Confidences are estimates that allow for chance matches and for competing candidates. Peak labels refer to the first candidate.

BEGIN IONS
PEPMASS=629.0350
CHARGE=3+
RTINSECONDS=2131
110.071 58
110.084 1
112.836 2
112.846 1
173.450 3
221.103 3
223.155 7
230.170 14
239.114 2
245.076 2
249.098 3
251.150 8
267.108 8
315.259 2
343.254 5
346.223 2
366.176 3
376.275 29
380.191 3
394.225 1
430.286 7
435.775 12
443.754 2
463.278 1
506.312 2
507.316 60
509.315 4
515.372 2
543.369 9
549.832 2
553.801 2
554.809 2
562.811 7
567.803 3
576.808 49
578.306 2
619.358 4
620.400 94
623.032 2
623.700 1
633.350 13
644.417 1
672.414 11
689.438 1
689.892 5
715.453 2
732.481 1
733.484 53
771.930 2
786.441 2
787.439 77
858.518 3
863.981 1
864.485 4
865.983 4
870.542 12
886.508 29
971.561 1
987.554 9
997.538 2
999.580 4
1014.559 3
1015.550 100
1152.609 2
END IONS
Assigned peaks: y1+ 376.275, y2+ 507.316, y3+ 620.400, y4+ 733.484, y5+ 870.542, y5++ 435.775, y6+ 999.580, y7++ 549.832, y11++ 771.930, b1+ 343.254, b2+ 430.286, b3+ 543.369, b4+ 672.414, b5+ 787.439, b6+ 886.508, b7+ 1015.550, b8+ 1152.609, b8++ 576.808, b9++ 633.350, b10++ 689.892, b7-H2O+ 997.538, b8-H2O++ 567.803, a1+ 315.259, a3+ 515.372, a4+ 644.417, a6+ 858.518, a7+ 987.554, parent-H2O+++ 623.032, int. HL-CO 223.155, int. EH-CO 239.114, int. ED 245.076, int. EH-H2O 249.098, int. HL 251.150, int. EH 267.108, int. VEH 366.176, int. EHL 380.191, immonium H 110.071, intact tag 230.170
Hits:
* (+229.16)-LSIEDVEHLLMK(+229.16) - secure, 99%
Mods: a TMT 6/10/11-plex tag on the N-terminus and a TMT 6/10/11-plex tag on K12; Error: +1.9 ppm; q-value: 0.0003; Measured neutral mass: 1884.083 Da; Stretches of unproven order: none

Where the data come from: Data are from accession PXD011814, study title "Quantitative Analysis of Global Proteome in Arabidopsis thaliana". The sample is from Arabidopsis thaliana. Sample details: material: seedling. The proteins were cleaved with trypsin. Which instrument and fragmentation? Q Exactive and HCD.